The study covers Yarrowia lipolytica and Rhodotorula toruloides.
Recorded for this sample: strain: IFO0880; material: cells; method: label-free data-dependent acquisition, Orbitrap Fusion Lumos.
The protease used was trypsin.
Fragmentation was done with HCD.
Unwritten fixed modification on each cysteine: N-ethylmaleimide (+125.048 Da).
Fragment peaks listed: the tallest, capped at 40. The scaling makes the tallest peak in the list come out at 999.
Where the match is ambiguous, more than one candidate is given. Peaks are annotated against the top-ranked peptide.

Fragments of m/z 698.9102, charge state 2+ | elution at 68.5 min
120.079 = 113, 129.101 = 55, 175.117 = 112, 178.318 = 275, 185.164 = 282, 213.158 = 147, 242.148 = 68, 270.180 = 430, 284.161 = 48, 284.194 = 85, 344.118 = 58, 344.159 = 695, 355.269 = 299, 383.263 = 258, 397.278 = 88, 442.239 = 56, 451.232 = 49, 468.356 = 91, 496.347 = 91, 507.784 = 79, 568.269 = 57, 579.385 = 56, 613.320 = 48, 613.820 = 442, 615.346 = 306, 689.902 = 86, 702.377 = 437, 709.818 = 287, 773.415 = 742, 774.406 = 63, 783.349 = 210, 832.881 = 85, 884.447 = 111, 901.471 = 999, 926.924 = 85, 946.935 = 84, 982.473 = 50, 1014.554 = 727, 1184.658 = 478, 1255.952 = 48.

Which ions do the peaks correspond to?
  901.47 y8
  773.42 y7
  1014.55 y9
  1184.66 y11
  702.38 y6
  270.18 b3
  615.35 y5
  355.27 a4
  185.16 a2
  383.26 b4
  213.16 b2
  175.12 y1
  884.45 y8-NH3
  496.35 b5
  468.36 a5
  689.90 parent-H2O++
  284.19 int(GLL)
  507.78 y9++
  242.15 int(LQ)
  442.24 y8-H2O++
  451.23 y8++

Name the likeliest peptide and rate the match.
1. LVGLLQASPETLR (secure, 99%)

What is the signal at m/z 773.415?
The ion y7 gives the peak at m/z 773.415; it corresponds to the last 7 residues (ASPETLR), charge 1+.

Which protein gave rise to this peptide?
RHTO0S24e01596g1_1 (RHTO0S_24e01596g, A0A061BGW2, Rhodotorula toruloides), residues 1018 to 1030; it is shared, with other genes numbering 3.

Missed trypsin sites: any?
Missed cleavages: none.